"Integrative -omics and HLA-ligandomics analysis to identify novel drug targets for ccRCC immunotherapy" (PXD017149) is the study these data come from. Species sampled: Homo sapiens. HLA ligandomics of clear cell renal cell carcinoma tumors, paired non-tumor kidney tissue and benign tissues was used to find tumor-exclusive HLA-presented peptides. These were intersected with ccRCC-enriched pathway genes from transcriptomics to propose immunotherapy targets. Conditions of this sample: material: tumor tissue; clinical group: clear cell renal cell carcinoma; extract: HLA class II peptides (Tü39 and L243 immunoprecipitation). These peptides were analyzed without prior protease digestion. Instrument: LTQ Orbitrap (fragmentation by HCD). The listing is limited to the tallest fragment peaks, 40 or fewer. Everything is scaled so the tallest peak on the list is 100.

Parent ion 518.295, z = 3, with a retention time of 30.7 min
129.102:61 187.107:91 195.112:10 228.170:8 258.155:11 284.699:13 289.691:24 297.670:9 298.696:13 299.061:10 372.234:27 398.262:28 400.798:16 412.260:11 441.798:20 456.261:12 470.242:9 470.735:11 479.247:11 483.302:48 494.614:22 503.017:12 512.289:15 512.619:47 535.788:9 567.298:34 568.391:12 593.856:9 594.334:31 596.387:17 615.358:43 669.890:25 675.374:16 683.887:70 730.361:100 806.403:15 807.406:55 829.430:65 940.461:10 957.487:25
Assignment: RTPKIQVYSRHPA - firm
Intensity explained: 64%; Backbone bonds with an ion: 8 of 12; Species: Homo sapiens; Measured neutral mass: 1551.863 Da; Stretches of unproven order: R1-T2, P3-K4, S9-R10, P12-A13
Explained peaks: 187.107 -> y2, 567.298 -> y5, 730.361 -> y6, 829.430 -> y7, 957.487 -> y8, 479.247 -> y8(2+), 535.788 -> y9(2+), 258.155 -> b2, 483.302 -> b4, 596.387 -> b5, 298.696 -> b5(2+), 412.260 -> b7(2+), 615.358 -> b10(2+), 683.887 -> b11(2+), 940.461 -> y8-NH3, 470.242 -> y8-H2O(2+), 470.735 -> y8-NH3(2+), 289.691 -> b5-H2O(2+), 675.374 -> b11-NH3(2+), 568.391 -> a5, 512.289 -> precursor-H2O(3+), 512.619 -> precursor-NH3(3+)